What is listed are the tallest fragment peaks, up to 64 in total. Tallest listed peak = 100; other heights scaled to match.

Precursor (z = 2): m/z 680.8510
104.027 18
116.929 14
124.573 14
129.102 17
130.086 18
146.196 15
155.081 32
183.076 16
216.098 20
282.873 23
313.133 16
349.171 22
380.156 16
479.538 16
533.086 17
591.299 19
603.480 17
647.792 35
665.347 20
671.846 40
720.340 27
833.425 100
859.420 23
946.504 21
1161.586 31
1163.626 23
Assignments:
mz,ion
833.425,y7
671.846,precursor-H2O^2
720.340,y6
349.171,y3
946.504,y8
216.098,internal-SQ
591.299,y5
130.086,y1-NH3
129.102,y1-H2O
183.076,b2-NH3
First choice: QASQILEELSDK [very strong]
Modifications: none; Chemical formula: C57H97N15O23; Precursor mass error: -0.5 ppm; Bond coverage: 5 of 11; Protein: Endophilin-A (SH3GL1, A0A671WZX0); Residues whose order the peaks leave open: Q1-Q4, E8-L9, S10-K12

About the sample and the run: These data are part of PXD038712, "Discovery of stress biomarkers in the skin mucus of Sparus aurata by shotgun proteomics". The sample was taken from Sparus aurata. Recorded for this sample: material: skin mucus; treatment: hypoxia. Digestion was done with trypsin. Spectra from Q Exactive.